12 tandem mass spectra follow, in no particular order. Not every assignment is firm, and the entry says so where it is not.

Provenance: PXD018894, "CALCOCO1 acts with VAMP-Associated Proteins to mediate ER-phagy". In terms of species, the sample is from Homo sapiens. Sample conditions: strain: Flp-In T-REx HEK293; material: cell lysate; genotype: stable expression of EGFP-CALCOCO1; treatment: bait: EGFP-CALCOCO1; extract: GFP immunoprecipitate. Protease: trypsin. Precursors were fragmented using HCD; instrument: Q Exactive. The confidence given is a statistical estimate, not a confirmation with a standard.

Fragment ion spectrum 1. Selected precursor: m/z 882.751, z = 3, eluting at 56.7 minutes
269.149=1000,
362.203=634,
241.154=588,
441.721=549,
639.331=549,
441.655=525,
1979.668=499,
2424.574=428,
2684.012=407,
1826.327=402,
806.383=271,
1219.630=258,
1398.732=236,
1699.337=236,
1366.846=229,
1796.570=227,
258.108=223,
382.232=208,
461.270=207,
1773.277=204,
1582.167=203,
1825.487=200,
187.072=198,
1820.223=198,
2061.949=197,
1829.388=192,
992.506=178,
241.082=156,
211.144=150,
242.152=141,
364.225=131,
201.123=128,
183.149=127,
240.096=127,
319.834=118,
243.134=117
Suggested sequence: (+26.02)-ELIQEEQIQEVEC(+57.02)SVESEVSQK (about even)
Peak assignments:
269.149=1000 b2,
362.203=634 y3,
241.154=588 a2,
441.721=549 none,
639.331=549 b5,
441.655=525 none,
1979.668=499 none,
2424.574=428 none,
2684.012=407 none,
1826.327=402 none,
806.383=271 y7,
1219.630=258 none,
1398.732=236 none,
1699.337=236 none,
1366.846=229 none,
1796.570=227 none,
258.108=223 none,
382.232=208 b3,
461.270=207 y4,
1773.277=204 none,
1582.167=203 none,
1825.487=200 none,
187.072=198 none,
1820.223=198 none,
2061.949=197 none,
1829.388=192 none,
992.506=178 none,
241.082=156 none,
211.144=150 none,
242.152=141 none,
364.225=131 b3-H2O,
201.123=128 none,
183.149=127 none,
240.096=127 none,
319.834=118 none,
243.134=117 none

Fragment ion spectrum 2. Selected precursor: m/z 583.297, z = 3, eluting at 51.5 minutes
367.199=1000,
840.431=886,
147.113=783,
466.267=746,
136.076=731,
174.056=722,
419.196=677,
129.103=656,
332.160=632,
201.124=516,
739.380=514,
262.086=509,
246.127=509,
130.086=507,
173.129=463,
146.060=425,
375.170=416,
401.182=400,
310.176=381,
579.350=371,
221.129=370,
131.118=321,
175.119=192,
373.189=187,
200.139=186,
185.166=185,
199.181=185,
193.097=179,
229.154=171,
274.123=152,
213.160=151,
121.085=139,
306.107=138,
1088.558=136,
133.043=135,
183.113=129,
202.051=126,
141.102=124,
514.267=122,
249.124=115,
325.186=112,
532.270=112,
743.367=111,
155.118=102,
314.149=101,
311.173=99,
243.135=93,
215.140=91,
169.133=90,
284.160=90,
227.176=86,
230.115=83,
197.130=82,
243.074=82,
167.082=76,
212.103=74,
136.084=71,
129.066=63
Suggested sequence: LW(+31.99)SLQTFTC(+57.02)LVGYK (highly likely)
Monoisotopic mass: 1746.8651 Da; Protein's organism: Homo sapiens
Peak assignments:
367.199=1000 y3,
840.431=886 y7,
147.113=783 y1,
466.267=746 y4,
136.076=731 imm Y,
174.056=722 none,
419.196=677 b3,
129.103=656 y1-H2O,
332.160=632 b2,
201.124=516 int(SL),
739.380=514 y6,
262.086=509 int(TC(+57.02)),
246.127=509 int(C(+57.02)L-CO),
130.086=507 y1-NH3,
173.129=463 int(SL-CO),
146.060=425 none,
375.170=416 int(TC(+57.02)L),
401.182=400 b3-H2O,
310.176=381 y2,
579.350=371 y5,
221.129=370 int(TF-CO),
131.118=321 none,
175.119=192 none,
373.189=187 int(C(+57.02)LV),
200.139=186 none,
185.166=185 int(LV-CO),
199.181=185 none,
193.097=179 none,
229.154=171 none,
274.123=152 int(C(+57.02)L),
213.160=151 int(LV),
121.085=139 none,
306.107=138 int(W(+31.99)S),
1088.558=136 y9,
133.043=135 imm C(cam),
183.113=129 int(SL-H2O),
202.051=126 none,
141.102=124 none,
514.267=122 b4-H2O,
249.124=115 int(TF),
325.186=112 none,
532.270=112 none,
743.367=111 b6-H2O,
155.118=102 none,
314.149=101 b2-H2O,
311.173=99 none,
243.135=93 none,
215.140=91 none,
169.133=90 none,
284.160=90 none,
227.176=86 none,
230.115=83 int(QT),
197.130=82 none,
243.074=82 none,
167.082=76 none,
212.103=74 int(QT-H2O),
136.084=71 none,
129.066=63 none

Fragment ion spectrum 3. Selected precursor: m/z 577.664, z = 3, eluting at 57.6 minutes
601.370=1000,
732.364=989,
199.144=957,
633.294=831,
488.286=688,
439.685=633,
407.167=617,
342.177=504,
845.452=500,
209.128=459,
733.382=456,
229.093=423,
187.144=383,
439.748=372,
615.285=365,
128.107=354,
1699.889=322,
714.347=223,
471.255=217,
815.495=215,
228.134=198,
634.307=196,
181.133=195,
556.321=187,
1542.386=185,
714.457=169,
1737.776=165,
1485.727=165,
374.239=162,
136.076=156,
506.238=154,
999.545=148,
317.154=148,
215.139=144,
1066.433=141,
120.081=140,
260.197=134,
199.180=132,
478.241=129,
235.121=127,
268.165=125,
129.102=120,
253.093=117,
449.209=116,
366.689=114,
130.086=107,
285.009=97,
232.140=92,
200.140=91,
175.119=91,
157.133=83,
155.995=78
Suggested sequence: (+42.01)-AIGPHDVLATLLNNLK (more likely than not)
Peak assignments:
601.370=1000 y5,
732.364=989 b7,
199.144=957 a2,
633.294=831 b6,
488.286=688 y4,
439.685=633 none,
407.167=617 int(GPHD),
342.177=504 int(LNN),
845.452=500 b8,
209.128=459 b2-H2O,
733.382=456 none,
229.093=423 int(NN),
187.144=383 int(TL-CO),
439.748=372 none,
615.285=365 b6-H2O,
128.107=354 none,
1699.889=322 none,
714.347=223 b7-H2O,
471.255=217 y4-NH3,
815.495=215 y7,
228.134=198 int(LN),
634.307=196 none,
181.133=195 none,
556.321=187 none,
1542.386=185 none,
714.457=169 y6,
1737.776=165 none,
1485.727=165 none,
374.239=162 y3,
136.076=156 none,
506.238=154 none,
999.545=148 b10-H2O,
317.154=148 b6 2+,
215.139=144 int(TL),
1066.433=141 none,
120.081=140 none,
260.197=134 y2,
199.180=132 none,
478.241=129 none,
235.121=127 int(PH),
268.165=125 int(IGP),
129.102=120 y1-H2O,
253.093=117 int(HD),
449.209=116 none,
366.689=114 b7 2+,
130.086=107 y1-NH3,
285.009=97 none,
232.140=92 none,
200.140=91 int(LN-CO),
175.119=91 none,
157.133=83 none,
155.995=78 none

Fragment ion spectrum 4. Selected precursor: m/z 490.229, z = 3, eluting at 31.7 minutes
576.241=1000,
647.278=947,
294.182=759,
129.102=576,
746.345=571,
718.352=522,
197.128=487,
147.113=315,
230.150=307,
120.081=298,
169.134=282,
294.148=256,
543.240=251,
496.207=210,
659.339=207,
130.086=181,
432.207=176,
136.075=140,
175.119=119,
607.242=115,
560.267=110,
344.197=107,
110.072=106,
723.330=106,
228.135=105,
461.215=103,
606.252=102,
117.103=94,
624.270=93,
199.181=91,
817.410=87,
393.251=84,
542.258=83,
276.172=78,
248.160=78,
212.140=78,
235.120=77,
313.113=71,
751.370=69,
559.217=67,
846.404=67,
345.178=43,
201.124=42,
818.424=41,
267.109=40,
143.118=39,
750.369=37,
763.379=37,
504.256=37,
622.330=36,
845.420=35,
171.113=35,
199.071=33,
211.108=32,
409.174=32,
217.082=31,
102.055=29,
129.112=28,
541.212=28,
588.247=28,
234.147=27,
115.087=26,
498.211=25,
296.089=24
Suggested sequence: (+42.01)-RFDDAVVQSDM(+15.99)K (highly likely)
Monoisotopic mass: 1467.6664 Da; Protein's organism: Homo sapiens
Peak assignments:
576.241=1000 b4,
647.278=947 b5,
294.182=759 none,
129.102=576 y1-H2O,
746.345=571 b6,
718.352=522 a6,
197.128=487 none,
147.113=315 y1,
230.150=307 y2-CH4SO,
120.081=298 imm F,
169.134=282 none,
294.148=256 y2,
543.240=251 none,
496.207=210 y4,
659.339=207 y6-CH4SO,
130.086=181 y1-NH3,
432.207=176 y4-CH4SO,
136.075=140 none,
175.119=119 none,
607.242=115 y5-NH3,
560.267=110 y5-CH4SO,
344.197=107 none,
110.072=106 none,
723.330=106 y6,
228.135=105 int(VQ),
461.215=103 b3,
606.252=102 y5-H2O,
117.103=94 none,
624.270=93 y5,
199.181=91 none,
817.410=87 none,
393.251=84 none,
542.258=83 none,
276.172=78 none,
248.160=78 none,
212.140=78 none,
235.120=77 none,
313.113=71 none,
751.370=69 none,
559.217=67 b4-NH3,
846.404=67 none,
345.178=43 y3-CH4SO,
201.124=42 none,
818.424=41 none,
267.109=40 none,
143.118=39 int(AV-CO),
750.369=37 none,
763.379=37 none,
504.256=37 none,
622.330=36 none,
845.420=35 b7,
171.113=35 int(AV),
199.071=33 none,
211.108=32 none,
409.174=32 y3,
217.082=31 none,
102.055=29 none,
129.112=28 none,
541.212=28 none,
588.247=28 none,
234.147=27 none,
115.087=26 none,
498.211=25 none,
296.089=24 none

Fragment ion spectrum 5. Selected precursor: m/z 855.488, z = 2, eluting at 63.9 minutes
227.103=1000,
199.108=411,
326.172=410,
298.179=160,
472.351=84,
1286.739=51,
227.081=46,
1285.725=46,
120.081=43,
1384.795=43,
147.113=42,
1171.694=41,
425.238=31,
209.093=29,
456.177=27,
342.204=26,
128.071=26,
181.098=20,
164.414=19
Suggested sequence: (+26.02)-EAVVNTQELLDLLVK (about even)
Peak assignments:
227.103=1000 b2,
199.108=411 a2,
326.172=410 b3,
298.179=160 a3,
472.351=84 y4,
1286.739=51 y11 isotope,
227.081=46 none,
1285.725=46 y11,
120.081=43 none,
1384.795=43 y12,
147.113=42 y1,
1171.694=41 y10,
425.238=31 b4,
209.093=29 b2-H2O,
456.177=27 none,
342.204=26 int(LLD),
128.071=26 a1,
181.098=20 none,
164.414=19 none

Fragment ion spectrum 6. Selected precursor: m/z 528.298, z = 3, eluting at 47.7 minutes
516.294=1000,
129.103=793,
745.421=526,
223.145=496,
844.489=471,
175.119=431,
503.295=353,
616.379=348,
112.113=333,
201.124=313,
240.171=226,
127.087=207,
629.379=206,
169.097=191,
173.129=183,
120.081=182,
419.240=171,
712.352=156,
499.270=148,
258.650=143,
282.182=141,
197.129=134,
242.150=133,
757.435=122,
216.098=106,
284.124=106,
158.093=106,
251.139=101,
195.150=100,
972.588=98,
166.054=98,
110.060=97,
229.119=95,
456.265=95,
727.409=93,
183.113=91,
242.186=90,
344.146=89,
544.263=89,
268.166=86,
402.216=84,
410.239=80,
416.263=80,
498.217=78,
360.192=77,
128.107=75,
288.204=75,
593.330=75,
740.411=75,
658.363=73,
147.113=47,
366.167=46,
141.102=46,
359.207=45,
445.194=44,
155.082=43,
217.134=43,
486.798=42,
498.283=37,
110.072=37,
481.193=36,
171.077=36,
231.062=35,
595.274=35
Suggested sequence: (+26.02)-QLDDLKVELSQLR (more likely than not)
Peak assignments:
516.294=1000 none,
129.103=793 none,
745.421=526 y6,
223.145=496 none,
844.489=471 y7,
175.119=431 y1,
503.295=353 y4,
616.379=348 y5,
112.113=333 none,
201.124=313 none,
240.171=226 a2,
127.087=207 a1,
629.379=206 none,
169.097=191 none,
173.129=183 none,
120.081=182 none,
419.240=171 none,
712.352=156 none,
499.270=148 none,
258.650=143 none,
282.182=141 none,
197.129=134 none,
242.150=133 none,
757.435=122 none,
216.098=106 none,
284.124=106 none,
158.093=106 y1-NH3,
251.139=101 b2-NH3,
195.150=100 none,
972.588=98 y8,
166.054=98 none,
110.060=97 none,
229.119=95 none,
456.265=95 none,
727.409=93 y6-H2O,
183.113=91 none,
242.186=90 none,
344.146=89 int(LDD),
544.263=89 none,
268.166=86 b2,
402.216=84 none,
410.239=80 none,
416.263=80 y3,
498.217=78 b4,
360.192=77 none,
128.107=75 none,
288.204=75 y2,
593.330=75 none,
740.411=75 none,
658.363=73 y11 2+,
147.113=47 none,
366.167=46 b3-NH3,
141.102=46 none,
359.207=45 none,
445.194=44 none,
155.082=43 b1,
217.134=43 none,
486.798=42 y8 2+,
498.283=37 none,
110.072=37 none,
481.193=36 b4-NH3,
171.077=36 none,
231.062=35 none,
595.274=35 none

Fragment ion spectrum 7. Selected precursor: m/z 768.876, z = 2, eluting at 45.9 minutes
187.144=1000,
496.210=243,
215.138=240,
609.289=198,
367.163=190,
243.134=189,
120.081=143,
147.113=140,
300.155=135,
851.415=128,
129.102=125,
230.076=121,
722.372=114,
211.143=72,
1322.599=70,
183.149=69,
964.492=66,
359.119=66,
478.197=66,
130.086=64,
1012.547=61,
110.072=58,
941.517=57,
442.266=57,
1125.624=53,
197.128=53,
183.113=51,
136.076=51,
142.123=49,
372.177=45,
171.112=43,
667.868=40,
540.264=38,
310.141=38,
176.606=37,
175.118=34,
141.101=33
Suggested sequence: TLNDELEIIEGM(+31.99)K (highly likely)
Monoisotopic mass: 1535.7389 Da; Protein's organism: Homo sapiens
Peak assignments:
187.144=1000 a2,
496.210=243 y4,
215.138=240 b2,
609.289=198 y5,
367.163=190 y3,
243.134=189 int(EL),
120.081=143 none,
147.113=140 y1,
300.155=135 int(IEG),
851.415=128 y7,
129.102=125 y1-H2O,
230.076=121 int(ND),
722.372=114 y6,
211.143=72 none,
1322.599=70 y11,
183.149=69 none,
964.492=66 y8,
359.119=66 int(NDE),
478.197=66 y4-H2O,
130.086=64 y1-NH3,
1012.547=61 none,
110.072=58 none,
941.517=57 none,
442.266=57 none,
1125.624=53 none,
197.128=53 b2-H2O,
183.113=51 none,
136.076=51 none,
142.123=49 none,
372.177=45 int(ELE),
171.112=43 none,
667.868=40 none,
540.264=38 none,
310.141=38 y2,
176.606=37 none,
175.118=34 none,
141.101=33 none

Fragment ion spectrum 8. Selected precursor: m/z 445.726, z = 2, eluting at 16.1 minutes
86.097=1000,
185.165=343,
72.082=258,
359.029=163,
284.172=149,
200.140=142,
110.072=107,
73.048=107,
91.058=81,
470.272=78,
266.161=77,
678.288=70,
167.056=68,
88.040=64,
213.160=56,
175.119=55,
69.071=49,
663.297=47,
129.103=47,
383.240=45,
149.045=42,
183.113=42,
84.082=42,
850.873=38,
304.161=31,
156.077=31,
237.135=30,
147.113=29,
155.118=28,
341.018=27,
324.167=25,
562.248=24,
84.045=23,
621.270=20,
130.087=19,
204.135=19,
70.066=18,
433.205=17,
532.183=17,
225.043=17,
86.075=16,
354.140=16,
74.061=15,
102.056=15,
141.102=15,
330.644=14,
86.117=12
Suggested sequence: IVGC(+47.98)SVHK (highly likely)
Monoisotopic mass: 889.4328 Da
Peak assignments:
86.097=1000 imm L/I,
185.165=343 a2,
72.082=258 imm V,
359.029=163 none,
284.172=149 y2,
200.140=142 none,
110.072=107 imm H,
73.048=107 none,
91.058=81 none,
470.272=78 y4,
266.161=77 y2-H2O,
678.288=70 y6,
167.056=68 none,
88.040=64 none,
213.160=56 b2,
175.119=55 none,
69.071=49 none,
663.297=47 none,
129.103=47 y1-H2O,
383.240=45 y3,
149.045=42 none,
183.113=42 none,
84.082=42 imm K-NH3,
850.873=38 none,
304.161=31 none,
156.077=31 none,
237.135=30 int(VH),
147.113=29 y1,
155.118=28 none,
341.018=27 none,
324.167=25 int(SVH),
562.248=24 none,
84.045=23 none,
621.270=20 y5,
130.087=19 y1-NH3,
204.135=19 none,
70.066=18 none,
433.205=17 none,
532.183=17 none,
225.043=17 none,
86.075=16 none,
354.140=16 none,
74.061=15 none,
102.056=15 none,
141.102=15 none,
330.644=14 y6-H2O 2+,
86.117=12 none

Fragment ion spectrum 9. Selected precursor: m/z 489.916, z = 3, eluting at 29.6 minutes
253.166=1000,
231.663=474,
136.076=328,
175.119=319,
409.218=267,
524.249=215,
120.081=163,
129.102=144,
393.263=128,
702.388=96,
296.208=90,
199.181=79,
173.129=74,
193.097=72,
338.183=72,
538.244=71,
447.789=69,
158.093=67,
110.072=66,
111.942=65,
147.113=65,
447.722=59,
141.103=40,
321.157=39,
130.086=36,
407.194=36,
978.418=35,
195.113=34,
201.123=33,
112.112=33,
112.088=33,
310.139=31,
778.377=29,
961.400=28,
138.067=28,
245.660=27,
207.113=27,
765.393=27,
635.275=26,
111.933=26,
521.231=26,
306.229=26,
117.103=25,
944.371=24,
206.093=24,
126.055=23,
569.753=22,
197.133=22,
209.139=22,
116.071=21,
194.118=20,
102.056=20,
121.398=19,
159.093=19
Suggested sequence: (+26.02)-LRPPPDNQDAYR (highly likely)
Monoisotopic mass: 1466.7266 Da; Protein's organism: Homo sapiens
Peak assignments:
253.166=1000 none,
231.663=474 none,
136.076=328 imm Y,
175.119=319 y1,
409.218=267 y3,
524.249=215 y4,
120.081=163 none,
129.102=144 none,
393.263=128 b3,
702.388=96 b6,
296.208=90 b2,
199.181=79 none,
173.129=74 none,
193.097=72 none,
338.183=72 y2,
538.244=71 y9 2+,
447.789=69 none,
158.093=67 y1-NH3,
110.072=66 none,
111.942=65 none,
147.113=65 none,
447.722=59 none,
141.103=40 none,
321.157=39 y2-NH3,
130.086=36 none,
407.194=36 int(PPPD),
978.418=35 y8,
195.113=34 none,
201.123=33 none,
112.112=33 a1,
112.088=33 imm R-NH3,
310.139=31 int(PPD),
778.377=29 none,
961.400=28 y8-NH3,
138.067=28 none,
245.660=27 b4 2+,
207.113=27 none,
765.393=27 none,
635.275=26 y5-NH3,
111.933=26 none,
521.231=26 int(PPPDN),
306.229=26 none,
117.103=25 none,
944.371=24 none,
206.093=24 none,
126.055=23 none,
569.753=22 none,
197.133=22 b3 2+,
209.139=22 none,
116.071=21 none,
194.118=20 none,
102.056=20 none,
121.398=19 none,
159.093=19 none

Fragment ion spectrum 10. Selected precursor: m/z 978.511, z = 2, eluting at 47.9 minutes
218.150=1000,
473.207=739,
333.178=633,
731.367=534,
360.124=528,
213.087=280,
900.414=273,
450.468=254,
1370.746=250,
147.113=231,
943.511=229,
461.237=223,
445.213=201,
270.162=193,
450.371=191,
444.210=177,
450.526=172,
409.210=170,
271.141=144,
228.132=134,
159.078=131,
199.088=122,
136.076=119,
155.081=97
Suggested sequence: LPDM(+15.99)LNAEIVLGNVQN(+0.98)AK (highly likely)
Monoisotopic mass: 1955.0034 Da; Protein's organism: Homo sapiens
Peak assignments:
218.150=1000 y2,
473.207=739 b4,
333.178=633 y3,
731.367=534 y7,
360.124=528 int(PDM(+15.99)),
213.087=280 int(PD),
900.414=273 b8,
450.468=254 none,
1370.746=250 none,
147.113=231 y1,
943.511=229 y9,
461.237=223 y4,
445.213=201 a4,
270.162=193 none,
450.371=191 none,
444.210=177 y4-NH3,
450.526=172 none,
409.210=170 b4-CH4SO,
271.141=144 int(GNV),
228.132=134 int(LN),
159.078=131 none,
199.088=122 none,
136.076=119 none,
155.081=97 none

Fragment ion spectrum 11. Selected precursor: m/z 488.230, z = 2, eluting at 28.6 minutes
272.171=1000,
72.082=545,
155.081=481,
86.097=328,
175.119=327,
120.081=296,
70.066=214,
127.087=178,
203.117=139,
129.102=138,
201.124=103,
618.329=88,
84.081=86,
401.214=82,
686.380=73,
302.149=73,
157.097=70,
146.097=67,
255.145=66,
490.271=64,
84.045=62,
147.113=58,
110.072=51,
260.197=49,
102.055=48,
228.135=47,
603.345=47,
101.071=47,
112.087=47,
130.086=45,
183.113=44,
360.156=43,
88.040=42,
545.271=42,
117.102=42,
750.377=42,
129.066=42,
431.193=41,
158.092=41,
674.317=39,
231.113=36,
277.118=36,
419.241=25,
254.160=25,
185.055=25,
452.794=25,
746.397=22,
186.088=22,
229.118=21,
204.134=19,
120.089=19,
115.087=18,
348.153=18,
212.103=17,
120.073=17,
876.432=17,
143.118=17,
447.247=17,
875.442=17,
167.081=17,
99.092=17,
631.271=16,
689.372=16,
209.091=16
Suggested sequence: (+26.02)-AGFEASDPR (highly likely)
Monoisotopic mass: 974.4458 Da; Protein's organism: Homo sapiens
Peak assignments:
272.171=1000 y2,
72.082=545 none,
155.081=481 b2,
86.097=328 none,
175.119=327 y1,
120.081=296 imm F,
70.066=214 imm P,
127.087=178 a2,
203.117=139 none,
129.102=138 none,
201.124=103 none,
618.329=88 none,
84.081=86 none,
401.214=82 none,
686.380=73 none,
302.149=73 b3,
157.097=70 none,
146.097=67 none,
255.145=66 y2-NH3,
490.271=64 none,
84.045=62 imm E-H2O,
147.113=58 none,
110.072=51 none,
260.197=49 none,
102.055=48 imm E,
228.135=47 none,
603.345=47 none,
101.071=47 none,
112.087=47 imm R-NH3,
130.086=45 none,
183.113=44 none,
360.156=43 none,
88.040=42 imm D,
545.271=42 y5,
117.102=42 none,
750.377=42 none,
129.066=42 none,
431.193=41 b4,
158.092=41 y1-NH3,
674.317=39 y6,
231.113=36 none,
277.118=36 int(FE),
419.241=25 none,
254.160=25 y2-H2O,
185.055=25 none,
452.794=25 none,
746.397=22 none,
186.088=22 none,
229.118=21 none,
204.134=19 none,
120.089=19 none,
115.087=18 none,
348.153=18 int(FEA),
212.103=17 none,
120.073=17 none,
876.432=17 none,
143.118=17 none,
447.247=17 none,
875.442=17 none,
167.081=17 none,
99.092=17 none,
631.271=16 none,
689.372=16 none,
209.091=16 none

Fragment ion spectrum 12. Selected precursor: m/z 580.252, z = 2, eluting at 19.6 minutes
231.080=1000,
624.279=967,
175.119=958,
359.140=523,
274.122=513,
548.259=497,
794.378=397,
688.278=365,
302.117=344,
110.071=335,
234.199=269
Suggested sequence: (+42.01)-MGAGLGHGM(+15.99)DR (highly likely)
Monoisotopic mass: 1158.4910 Da; Protein's organism: Homo sapiens
Peak assignments:
231.080=1000 b2,
624.279=967 none,
175.119=958 y1,
359.140=523 b4,
274.122=513 a3,
548.259=497 none,
794.378=397 none,
688.278=365 y6,
302.117=344 b3,
110.071=335 imm H,
234.199=269 none